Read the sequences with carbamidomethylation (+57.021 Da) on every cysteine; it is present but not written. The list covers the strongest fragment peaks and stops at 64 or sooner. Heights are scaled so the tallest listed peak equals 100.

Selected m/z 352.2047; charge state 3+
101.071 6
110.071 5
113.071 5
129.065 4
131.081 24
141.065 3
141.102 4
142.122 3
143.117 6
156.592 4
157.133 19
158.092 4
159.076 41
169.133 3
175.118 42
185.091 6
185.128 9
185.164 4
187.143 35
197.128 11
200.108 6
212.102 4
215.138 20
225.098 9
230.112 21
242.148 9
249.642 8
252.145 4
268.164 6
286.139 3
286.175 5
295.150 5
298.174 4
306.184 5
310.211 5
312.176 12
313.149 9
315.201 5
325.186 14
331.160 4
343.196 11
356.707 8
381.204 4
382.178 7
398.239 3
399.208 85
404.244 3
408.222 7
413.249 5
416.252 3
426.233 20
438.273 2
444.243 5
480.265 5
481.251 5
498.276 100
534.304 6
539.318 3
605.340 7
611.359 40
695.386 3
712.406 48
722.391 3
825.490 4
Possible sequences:
1. TGALTIVSHR (99%)
Modified residues: none
Formula: C45H79N15O14
Monoisotopic mass: 1053.5931 Da
Precursor error: -0.8 ppm
Bonds covered: 8 of 9
Source protein: Aspartate aminotransferase, cytoplasmic (aatB, Q54SF7)
Residues: 293-302
Protein's organism: Dictyostelium discoideum
Neutral mass: 1053.592 Da
Ion assignments:
y1 175.12
y2 312.18
y2²⁺ 156.59
y3 399.21
y3²⁺ 200.11
y4 498.28
y4²⁺ 249.64
y5 611.36
y5²⁺ 306.18
y6 712.41
y6²⁺ 356.71
y7 825.49
y7²⁺ 413.25
b2 159.08
b3 230.11
b4 343.20
b5 444.24
y1-NH3 158.09
y2-NH3 295.15
y3-NH3 382.18
y4-H2O 480.27
y4-NH3 481.25
y6-NH3 695.39
y7-H2O²⁺ 404.24
b2-H2O 141.07
b3-H2O 212.10
b4-H2O 325.19
b5-H2O 426.23
b6-H2O 539.32
a2 131.08
a4 315.20
int GA-CO 101.07
int GA 129.07
int AL-CO 157.13
int AL 185.13
int LT-CO 187.14
int LT-H2O 197.13
int LT 215.14
int SH 225.10
int GAL 242.15
int ALT-H2O 268.16
int ALT 286.18
Imm-H 110.07

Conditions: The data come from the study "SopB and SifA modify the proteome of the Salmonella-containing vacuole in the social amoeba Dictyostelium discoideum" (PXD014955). The study covers Dictyostelium discoideum and Salmonella enterica subsp. enterica serovar Typhimurium str. 14028S. The study asks how the Salmonella Typhimurium effectors SopB and SifA remodel the Salmonella-containing vacuole in the amoeba Dictyostelium discoideum. Fractions enriched in the vacuoles were isolated from amoebae infected with wild-type, sopB or sifA bacteria and analysed by gel-fractionated shotgun proteomics. Experimental condition: fraction: gel slice 6. The protein sample was treated with trypsin for digestion. The instrument was Q Exactive, and the fragmentation method was HCD.